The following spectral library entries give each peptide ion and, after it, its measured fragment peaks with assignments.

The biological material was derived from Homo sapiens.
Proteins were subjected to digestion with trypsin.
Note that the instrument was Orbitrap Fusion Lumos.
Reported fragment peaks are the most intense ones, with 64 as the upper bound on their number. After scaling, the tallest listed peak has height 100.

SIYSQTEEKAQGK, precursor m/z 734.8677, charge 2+
101.07, 7% [immonium Q]
110.07, 5%
129.10, 14% [y1-H2O]
136.08, 73% [immonium Y]
147.11, 6% [y1]
173.13, 100% [a2]
178.36, 4%
201.12, 63% [b2]
204.13, 34% [y2]
216.10, 9% [SQ internal]
223.11, 9% [YS-CO internal]
251.10, 14% [YS internal]
314.18, 5% [y3-H2O]
315.17, 7% [y3-NH3]
319.17, 10%
332.19, 12% [y3]
361.15, 9% [YSQ-H2O internal]
364.19, 22% [b3]
379.16, 8% [YSQ internal]
403.23, 25% [y4]
433.21, 6% [b4-H2O]
451.22, 9% [b4]
500.76, 9% [y9-H2O++]
501.25, 18% [y9-NH3++]
509.77, 9% [y9++]
526.76, 6%
531.33, 21% [y5]
544.27, 6% [y10-H2O++]
553.28, 39% [y10++]
617.30, 5%
625.81, 23% [y11-H2O++]
626.30, 18% [y11-NH3++]
634.81, 88% [y11++]
660.37, 19% [y6]
687.33, 6%
691.36, 5% [y12++]
725.87, 16% [precursor-H2O++]
726.36, 17% [precursor-NH3++]
771.41, 4% [y7-H2O]
774.36, 6%
789.41, 27% [y7]
872.44, 4% [y8-H2O]
873.44, 8% [y8-NH3]
890.46, 71% [y8]
896.90, 5%
902.43, 9%
926.93, 5%
937.43, 6%
983.92, 4%
984.44, 5%
1000.50, 6% [y9-H2O]
1001.50, 18% [y9-NH3]
1018.52, 23% [y9]
1065.48, 5%
1066.50, 5% [b9]
1070.52, 5%
1087.54, 9% [y10-H2O]
1088.53, 10% [y10-NH3]
1105.55, 79% [y10]
1137.54, 9% [b10]
1250.60, 6% [y11-H2O]
1251.60, 9% [y11-H2O 13C]
1265.61, 11% [b11]
1268.61, 52% [y11]
Conf.: 99%